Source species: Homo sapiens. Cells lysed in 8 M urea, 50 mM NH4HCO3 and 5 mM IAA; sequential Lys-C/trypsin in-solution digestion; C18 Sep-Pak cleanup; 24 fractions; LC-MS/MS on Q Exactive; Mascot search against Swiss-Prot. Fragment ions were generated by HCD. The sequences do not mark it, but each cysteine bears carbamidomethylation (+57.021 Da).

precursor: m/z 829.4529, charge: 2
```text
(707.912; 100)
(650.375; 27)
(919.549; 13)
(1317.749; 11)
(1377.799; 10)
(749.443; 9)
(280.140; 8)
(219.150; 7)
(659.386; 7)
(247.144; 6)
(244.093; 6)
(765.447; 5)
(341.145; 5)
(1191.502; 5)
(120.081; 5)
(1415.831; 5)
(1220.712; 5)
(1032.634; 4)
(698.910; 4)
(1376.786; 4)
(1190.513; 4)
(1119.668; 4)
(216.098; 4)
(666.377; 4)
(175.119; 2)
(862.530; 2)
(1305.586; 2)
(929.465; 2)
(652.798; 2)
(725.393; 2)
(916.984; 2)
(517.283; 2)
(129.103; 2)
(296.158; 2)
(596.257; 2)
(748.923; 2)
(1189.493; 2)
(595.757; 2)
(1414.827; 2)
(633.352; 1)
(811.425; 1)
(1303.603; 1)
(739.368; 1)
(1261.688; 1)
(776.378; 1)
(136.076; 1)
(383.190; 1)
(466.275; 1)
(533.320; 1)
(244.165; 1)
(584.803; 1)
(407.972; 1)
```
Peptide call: NEPPTSLGLVPHQIR (0.99)
PTMs: none; Calculated monoisotopic mass: 1656.8948 Da; Mass error: -2.1 ppm; Bond coverage: 10 of 14; Protein match: Ubiquitin-like modifier-activating enzyme ATG7 (ATG7, O95352); Position in protein: 613-627; Taxon: Homo sapiens; Residues whose order the peaks leave open: N1-E2, P11-I14
Peak assignments:
707.912,y13^2+
650.375,y5
919.549,y8
749.443,y6
659.386,y12^2+
244.093,b2
341.145,b3
1220.712,y11
1032.634,y9
698.910,y13-H2O^2+
1119.668,y10
216.098,a2
175.119,y1
862.530,y7
1414.827,y13
633.352,y5-NH3
739.368,b7
383.190,internal-PPTS